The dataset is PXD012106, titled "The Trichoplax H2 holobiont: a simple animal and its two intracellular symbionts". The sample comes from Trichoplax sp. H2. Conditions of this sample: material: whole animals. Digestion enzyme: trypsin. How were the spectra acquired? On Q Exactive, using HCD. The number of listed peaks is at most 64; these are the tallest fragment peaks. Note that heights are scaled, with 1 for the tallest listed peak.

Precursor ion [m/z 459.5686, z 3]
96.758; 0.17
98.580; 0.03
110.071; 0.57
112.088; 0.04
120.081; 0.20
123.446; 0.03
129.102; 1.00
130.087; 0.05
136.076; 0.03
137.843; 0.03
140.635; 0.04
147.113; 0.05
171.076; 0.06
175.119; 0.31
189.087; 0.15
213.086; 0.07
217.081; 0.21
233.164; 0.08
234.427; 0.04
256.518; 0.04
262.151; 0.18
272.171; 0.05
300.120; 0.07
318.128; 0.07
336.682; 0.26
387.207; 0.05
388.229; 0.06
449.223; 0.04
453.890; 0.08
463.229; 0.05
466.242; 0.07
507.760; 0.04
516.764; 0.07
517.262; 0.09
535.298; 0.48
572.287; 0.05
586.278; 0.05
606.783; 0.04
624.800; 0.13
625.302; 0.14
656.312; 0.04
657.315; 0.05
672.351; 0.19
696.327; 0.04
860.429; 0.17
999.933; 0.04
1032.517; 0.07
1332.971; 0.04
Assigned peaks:
imm. H	110.071
imm. R-NH3	112.088
imm. F	120.081
ST-H2O internal	171.076
y1	175.119
ST internal	189.087
SE internal	217.081
SET-H2O internal	300.120
SET internal	318.128
y5++	336.682
y6++	387.207
y3	388.229
parent-NH3+++	453.890
y8++	466.242
y9-H2O++	507.760
y9++	516.764
b5	517.262
y4	535.298
b6-H2O	586.278
y11++	624.800
y11++ isotope	625.302
y5	672.351
y7	860.429
y9	1032.517
Proposed sequence: KSETASTHFNVR, probability 99%
PTMs: none
Precursor mass error: -0.3 ppm
Explained intensity: 61%
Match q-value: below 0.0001
From protein: N-acetylgalactosamine kinase (TRIADDRAFT_51952, B3RLB9)